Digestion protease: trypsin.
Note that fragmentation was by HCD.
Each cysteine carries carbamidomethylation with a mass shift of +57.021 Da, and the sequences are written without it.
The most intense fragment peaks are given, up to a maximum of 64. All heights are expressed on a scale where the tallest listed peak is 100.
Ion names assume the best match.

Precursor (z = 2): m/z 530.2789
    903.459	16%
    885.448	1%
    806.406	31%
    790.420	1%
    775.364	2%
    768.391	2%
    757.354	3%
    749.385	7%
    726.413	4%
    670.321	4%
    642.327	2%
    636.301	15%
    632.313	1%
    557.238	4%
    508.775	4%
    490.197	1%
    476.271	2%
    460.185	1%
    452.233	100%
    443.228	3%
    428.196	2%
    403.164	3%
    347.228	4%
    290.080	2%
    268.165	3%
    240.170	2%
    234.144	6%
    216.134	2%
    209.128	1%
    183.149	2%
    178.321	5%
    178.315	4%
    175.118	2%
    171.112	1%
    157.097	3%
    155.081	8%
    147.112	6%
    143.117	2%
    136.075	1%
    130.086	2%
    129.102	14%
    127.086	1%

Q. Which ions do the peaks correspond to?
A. y1 +K (147.112); y2 +S (234.144); y3 +L (347.228); y4 +E (476.271); y5 +C (636.301); y6 +I (749.385); y7 +G (806.406); y8 +P (903.459); y8++ (452.233); b1 +[+43.0058]-L (157.097); y1-NH3 (130.086); y2-H2O (216.134); y8-H2O (885.448); y8-H2O++ (443.228); a1 (129.102); internal-PG-CO (127.086); internal-GI-CO (143.117); internal-PG (155.081); internal-GI (171.112); internal-PGI (268.165); internal-CE (290.080); internal-ICE (403.164); internal-PGIC (428.196); internal-GICE (460.185); internal-CELS (490.197); internal-PGICE (557.238); internal-PGICEL (670.321)

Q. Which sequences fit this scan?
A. {"[+43.0058]-LPGICELSK": "90%"}